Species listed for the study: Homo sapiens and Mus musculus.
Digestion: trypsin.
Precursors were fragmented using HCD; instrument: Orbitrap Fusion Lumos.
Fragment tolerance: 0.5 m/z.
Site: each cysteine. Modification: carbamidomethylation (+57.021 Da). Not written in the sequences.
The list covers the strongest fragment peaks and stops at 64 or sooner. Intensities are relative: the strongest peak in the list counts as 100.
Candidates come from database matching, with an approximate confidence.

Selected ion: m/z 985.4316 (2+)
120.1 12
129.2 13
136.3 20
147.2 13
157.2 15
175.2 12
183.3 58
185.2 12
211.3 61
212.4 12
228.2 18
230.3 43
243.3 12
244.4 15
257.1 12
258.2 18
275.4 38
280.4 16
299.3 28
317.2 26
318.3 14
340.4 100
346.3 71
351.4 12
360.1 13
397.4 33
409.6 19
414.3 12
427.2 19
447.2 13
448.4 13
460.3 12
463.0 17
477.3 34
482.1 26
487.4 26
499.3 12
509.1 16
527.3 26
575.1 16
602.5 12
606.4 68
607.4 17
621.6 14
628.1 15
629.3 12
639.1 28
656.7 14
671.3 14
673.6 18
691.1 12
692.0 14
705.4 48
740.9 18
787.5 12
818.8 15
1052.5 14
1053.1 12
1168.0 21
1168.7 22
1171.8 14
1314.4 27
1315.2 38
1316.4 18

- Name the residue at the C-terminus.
  Residue: lysine (K).

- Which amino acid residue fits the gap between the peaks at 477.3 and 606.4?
  Subtraction gives 129.1, which matches the residue mass of glutamate (E) (129.0).

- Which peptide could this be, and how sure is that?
  * DNSPLEFDSEMVEMAQK - very high, 99%

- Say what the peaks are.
  346.3	y3
606.4	y5
705.4	y6
230.3	b2
275.4	y2
477.3	y4
397.4	b4-NH3
299.3	b3-H2O
317.2	b3
527.3	b5
258.2	y2-NH3
607.4	y5 13C
1052.5	y9
129.2	y1-H2O
147.2	y1
414.3	b4
499.3	a5
460.3	y4-NH3
120.1	imm. F

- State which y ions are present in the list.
  y1, y2, y3, y4, y5, y6 and y9.

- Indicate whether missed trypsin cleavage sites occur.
  No missed cleavages.

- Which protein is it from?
  BBSome complex member BBS4 (Bbs4, Q8C1Z7, Mus musculus), residues 407 to 423.

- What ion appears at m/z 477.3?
  The identity of the m/z 477.3 peak is y4: the last 4 residues (MAQK), charge 1+.